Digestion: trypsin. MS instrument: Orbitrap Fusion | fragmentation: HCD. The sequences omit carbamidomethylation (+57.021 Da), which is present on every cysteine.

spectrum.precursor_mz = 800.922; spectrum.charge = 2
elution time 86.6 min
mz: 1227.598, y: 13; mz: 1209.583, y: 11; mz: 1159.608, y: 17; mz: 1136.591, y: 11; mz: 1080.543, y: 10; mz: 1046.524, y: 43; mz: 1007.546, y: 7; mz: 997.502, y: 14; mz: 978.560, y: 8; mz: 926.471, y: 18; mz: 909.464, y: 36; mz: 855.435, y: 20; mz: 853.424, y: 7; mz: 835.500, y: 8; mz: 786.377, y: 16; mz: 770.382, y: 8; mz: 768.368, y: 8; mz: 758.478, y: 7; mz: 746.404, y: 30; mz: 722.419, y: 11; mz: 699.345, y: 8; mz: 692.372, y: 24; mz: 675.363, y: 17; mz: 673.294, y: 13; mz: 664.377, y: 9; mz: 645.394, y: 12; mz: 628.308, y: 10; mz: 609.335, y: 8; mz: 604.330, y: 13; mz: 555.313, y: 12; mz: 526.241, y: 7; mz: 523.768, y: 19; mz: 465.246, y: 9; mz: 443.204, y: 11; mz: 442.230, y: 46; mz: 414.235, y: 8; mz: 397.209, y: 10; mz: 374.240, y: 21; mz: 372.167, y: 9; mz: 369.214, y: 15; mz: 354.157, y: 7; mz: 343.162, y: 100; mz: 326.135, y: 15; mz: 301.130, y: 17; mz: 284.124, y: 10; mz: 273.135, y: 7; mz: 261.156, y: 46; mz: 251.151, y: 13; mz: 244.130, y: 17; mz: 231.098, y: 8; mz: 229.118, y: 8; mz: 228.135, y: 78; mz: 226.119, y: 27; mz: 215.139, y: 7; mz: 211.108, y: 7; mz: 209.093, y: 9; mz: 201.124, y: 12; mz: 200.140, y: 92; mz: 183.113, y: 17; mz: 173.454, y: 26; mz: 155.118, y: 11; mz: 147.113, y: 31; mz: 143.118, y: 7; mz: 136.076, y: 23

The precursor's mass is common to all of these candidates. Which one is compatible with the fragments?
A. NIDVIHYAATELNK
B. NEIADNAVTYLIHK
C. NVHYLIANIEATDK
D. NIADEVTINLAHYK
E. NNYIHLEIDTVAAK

Best fit: A
Matching the b and y ions to the spectrum gives 19 for A, 1 for B, 1 for C, 2 for D and 3 for E.

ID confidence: 99%
Annotation: y1 at 147.113, y2 at 261.156, y3 at 374.240, y5 at 604.330, y6 at 675.363, y7 at 746.404, y8 at 909.464, y9 at 1046.524, y9²⁺ at 523.768, y10 at 1159.608, b2 at 228.135, b3 at 343.162, b4 at 442.230, b5 at 555.313, b6 at 692.372, b7 at 855.435, b8 at 926.471, b9 at 997.502, b11 at 1227.598, y2-NH3 at 244.130, b2-NH3 at 211.108, b3-NH3 at 326.135, b10-H2O at 1080.543, b11-H2O at 1209.583, a2 at 200.140, a4 at 414.235, a6 at 664.377, internal ID-CO at 201.124, internal ID at 229.118, internal TE at 231.098, internal IH at 251.151, internal HY-CO at 273.135, internal HY at 301.130, internal HYA at 372.167, internal HYAA at 443.204, internal DVIH at 465.246, immonium Y at 136.076